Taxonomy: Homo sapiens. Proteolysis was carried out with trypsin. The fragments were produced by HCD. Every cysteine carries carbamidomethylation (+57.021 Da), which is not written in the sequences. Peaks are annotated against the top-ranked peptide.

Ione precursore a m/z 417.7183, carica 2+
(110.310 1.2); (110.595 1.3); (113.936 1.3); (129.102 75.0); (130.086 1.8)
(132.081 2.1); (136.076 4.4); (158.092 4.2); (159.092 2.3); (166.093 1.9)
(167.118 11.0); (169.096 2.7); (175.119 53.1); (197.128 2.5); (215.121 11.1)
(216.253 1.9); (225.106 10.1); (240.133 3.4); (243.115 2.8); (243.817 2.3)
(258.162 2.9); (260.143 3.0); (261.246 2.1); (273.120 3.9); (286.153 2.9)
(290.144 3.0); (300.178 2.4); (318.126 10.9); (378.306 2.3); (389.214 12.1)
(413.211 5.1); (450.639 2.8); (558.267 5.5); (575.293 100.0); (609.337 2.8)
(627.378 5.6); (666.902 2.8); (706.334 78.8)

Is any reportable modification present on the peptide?
Negative.

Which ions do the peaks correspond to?
y1 = 175.119; y2 = 290.144; y3 = 389.214; y4 = 575.293; y5 = 706.334; b2 = 260.143; y1-NH3 = 158.092; y2-NH3 = 273.120; y4-NH3 = 558.267; b2-NH3 = 243.115; internal WV-CO = 258.162; internal WV = 286.153; internal MW = 318.126; Imm-W = 159.092

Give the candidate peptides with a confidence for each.
KMWVDR (99%)

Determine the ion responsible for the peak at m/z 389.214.
m/z 389.214 corresponds to y3, i.e. the last 3 residues (VDR), charge 1+.

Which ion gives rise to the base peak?
What appears at m/z 575.293 is y4, namely the last 4 residues (WVDR), charge 1+.